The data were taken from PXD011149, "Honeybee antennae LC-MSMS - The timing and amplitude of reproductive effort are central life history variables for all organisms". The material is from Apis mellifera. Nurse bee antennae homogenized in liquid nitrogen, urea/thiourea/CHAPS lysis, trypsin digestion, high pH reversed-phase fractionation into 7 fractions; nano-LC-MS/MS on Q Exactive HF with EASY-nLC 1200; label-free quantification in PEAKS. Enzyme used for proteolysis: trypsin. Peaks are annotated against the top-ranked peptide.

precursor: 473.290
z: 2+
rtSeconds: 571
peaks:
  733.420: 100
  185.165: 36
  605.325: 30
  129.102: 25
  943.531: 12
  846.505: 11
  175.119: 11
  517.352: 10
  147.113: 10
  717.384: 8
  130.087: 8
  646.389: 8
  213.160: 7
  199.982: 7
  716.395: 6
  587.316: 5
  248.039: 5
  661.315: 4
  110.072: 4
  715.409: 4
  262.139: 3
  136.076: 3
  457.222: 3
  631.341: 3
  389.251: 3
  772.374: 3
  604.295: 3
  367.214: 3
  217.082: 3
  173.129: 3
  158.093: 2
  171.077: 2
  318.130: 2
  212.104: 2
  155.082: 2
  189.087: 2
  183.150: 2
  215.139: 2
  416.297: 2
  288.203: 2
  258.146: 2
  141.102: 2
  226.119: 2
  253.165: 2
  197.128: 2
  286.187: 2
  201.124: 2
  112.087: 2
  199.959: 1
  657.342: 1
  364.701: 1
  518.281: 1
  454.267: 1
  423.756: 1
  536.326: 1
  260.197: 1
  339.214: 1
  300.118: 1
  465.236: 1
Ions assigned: 733.420: y6; 185.165: a2; 129.102: y1-H2O; 846.505: y7; 147.113: y1; 130.087: y1-NH3; 646.389: y5; 213.160: b2; 716.395: y6-NH3; 715.409: y6-H2O; 367.214: y6++; 217.082: internal-SE; 173.129: internal-IS-CO; 318.130: internal-SET; 189.087: internal-SE-CO; 215.139: internal-TL; 416.297: y3; 197.128: internal-TL-H2O; 286.187: y2-NH3; 201.124: internal-IS; 112.087: imm. R-NH3; 423.756: y7++; 300.118: internal-SET-H2O
First choice: VISETLRK, probability 99%
Mods: none | Elemental formula: C41H76N12O13 | Theoretical neutral mass: 944.5655 Da | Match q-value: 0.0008 | Source protein: Cytochrome P450 6k1 (552418, A0A7M7R984) | Protein positions: 372-379 | Protein's organism: Apis mellifera | Measured neutral mass: 944.565 Da